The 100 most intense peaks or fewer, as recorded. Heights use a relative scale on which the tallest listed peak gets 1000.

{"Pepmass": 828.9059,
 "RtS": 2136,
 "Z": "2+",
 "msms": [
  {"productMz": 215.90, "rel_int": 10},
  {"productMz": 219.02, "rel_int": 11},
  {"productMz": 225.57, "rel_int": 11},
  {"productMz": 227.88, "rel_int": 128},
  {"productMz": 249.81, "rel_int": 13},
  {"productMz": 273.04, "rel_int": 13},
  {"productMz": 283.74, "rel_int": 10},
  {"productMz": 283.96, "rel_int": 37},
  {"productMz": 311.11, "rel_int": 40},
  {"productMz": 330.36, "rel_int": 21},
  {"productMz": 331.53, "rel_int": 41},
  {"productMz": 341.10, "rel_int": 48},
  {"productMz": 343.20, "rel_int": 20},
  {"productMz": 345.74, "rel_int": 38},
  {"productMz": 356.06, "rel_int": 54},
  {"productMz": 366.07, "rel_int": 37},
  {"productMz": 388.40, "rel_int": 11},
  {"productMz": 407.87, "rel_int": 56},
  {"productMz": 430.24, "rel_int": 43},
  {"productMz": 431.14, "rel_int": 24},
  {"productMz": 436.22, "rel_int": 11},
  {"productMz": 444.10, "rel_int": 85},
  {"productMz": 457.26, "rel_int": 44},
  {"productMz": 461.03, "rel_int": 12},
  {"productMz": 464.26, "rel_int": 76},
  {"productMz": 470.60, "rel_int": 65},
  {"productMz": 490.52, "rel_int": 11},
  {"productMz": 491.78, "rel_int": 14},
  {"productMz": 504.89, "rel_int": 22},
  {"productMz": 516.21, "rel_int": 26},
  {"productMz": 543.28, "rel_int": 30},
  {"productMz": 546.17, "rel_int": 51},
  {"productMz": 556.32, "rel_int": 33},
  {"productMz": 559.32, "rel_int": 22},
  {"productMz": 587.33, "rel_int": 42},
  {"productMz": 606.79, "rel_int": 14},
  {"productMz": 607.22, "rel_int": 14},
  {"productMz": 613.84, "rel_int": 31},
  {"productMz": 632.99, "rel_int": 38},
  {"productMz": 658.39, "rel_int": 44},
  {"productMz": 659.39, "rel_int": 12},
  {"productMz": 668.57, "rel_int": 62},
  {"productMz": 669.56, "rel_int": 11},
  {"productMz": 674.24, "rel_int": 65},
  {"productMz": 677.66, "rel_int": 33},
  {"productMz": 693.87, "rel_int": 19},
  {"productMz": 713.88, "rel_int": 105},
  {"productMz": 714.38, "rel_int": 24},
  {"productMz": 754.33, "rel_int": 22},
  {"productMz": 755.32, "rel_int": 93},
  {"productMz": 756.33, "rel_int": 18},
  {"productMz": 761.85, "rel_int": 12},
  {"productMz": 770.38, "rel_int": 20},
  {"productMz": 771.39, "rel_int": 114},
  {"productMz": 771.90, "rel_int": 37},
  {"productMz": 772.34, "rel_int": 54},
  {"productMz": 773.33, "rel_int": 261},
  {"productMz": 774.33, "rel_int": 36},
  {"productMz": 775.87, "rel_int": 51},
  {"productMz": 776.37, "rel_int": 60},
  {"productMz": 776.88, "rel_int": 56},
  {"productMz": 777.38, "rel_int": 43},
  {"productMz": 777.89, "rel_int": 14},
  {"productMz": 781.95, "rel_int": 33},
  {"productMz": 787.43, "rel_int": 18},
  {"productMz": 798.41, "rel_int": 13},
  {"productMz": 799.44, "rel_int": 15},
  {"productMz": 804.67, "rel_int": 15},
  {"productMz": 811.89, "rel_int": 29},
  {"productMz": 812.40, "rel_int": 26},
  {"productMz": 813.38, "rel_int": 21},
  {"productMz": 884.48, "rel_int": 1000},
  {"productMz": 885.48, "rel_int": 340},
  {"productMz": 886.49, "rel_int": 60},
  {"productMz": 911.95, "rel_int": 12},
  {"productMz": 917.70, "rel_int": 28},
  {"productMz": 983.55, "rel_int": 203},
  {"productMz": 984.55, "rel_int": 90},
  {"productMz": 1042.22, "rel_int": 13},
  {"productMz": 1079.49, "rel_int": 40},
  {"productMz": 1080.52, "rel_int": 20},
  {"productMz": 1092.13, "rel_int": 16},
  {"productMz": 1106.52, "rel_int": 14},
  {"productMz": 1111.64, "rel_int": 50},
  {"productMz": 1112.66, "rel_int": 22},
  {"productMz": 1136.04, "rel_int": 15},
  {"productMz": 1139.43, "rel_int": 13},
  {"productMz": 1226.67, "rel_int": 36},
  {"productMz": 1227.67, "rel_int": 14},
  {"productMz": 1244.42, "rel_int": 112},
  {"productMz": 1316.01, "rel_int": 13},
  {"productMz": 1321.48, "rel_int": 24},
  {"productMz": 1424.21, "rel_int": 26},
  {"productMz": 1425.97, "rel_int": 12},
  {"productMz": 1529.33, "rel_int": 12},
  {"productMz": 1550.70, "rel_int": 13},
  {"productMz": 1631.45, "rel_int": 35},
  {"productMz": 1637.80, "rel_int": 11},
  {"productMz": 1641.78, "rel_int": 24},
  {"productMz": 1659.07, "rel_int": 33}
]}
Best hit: N(deam)N(deam)AEDKVPEVEAALR [99%]
Mods: deamidation on N1 and deamidation on N2 | Elemental formula: C69H113N19O28 | Error: -1.8 ppm | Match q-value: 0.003 | Protein's organism: Bombyx mori | Neutral mass: 1655.797 Da | Stretches of unproven order: A3-E4, E11-R15
Ions assigned:
- internal DKV, 343.20
- b4, 431.14
- b5, 546.17
- y10^2+, 556.32
- y5, 559.32
- y11^2+, 613.84
- y6, 658.39
- y6 M+1, 659.39
- y13^2+, 713.88
- y13^2+ M+1, 714.38
- b7-H2O, 755.32
- b7-H2O M+1, 756.33
- y14^2+, 771.39
- y14^2+ M+1, 771.90
- b7, 773.33
- b7 M+1, 774.33
- y7, 787.43
- y8, 884.48
- y8 M+1, 885.48
- y8 M+2, 886.49
- y9, 983.55
- y9 M+1, 984.55
- y10, 1111.64
- y11, 1226.67
- y11 M+1, 1227.67

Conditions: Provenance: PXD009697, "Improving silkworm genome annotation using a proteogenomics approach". Sample origin: Bombyx mori. The protease here was trypsin. Run on LTQ Orbitrap.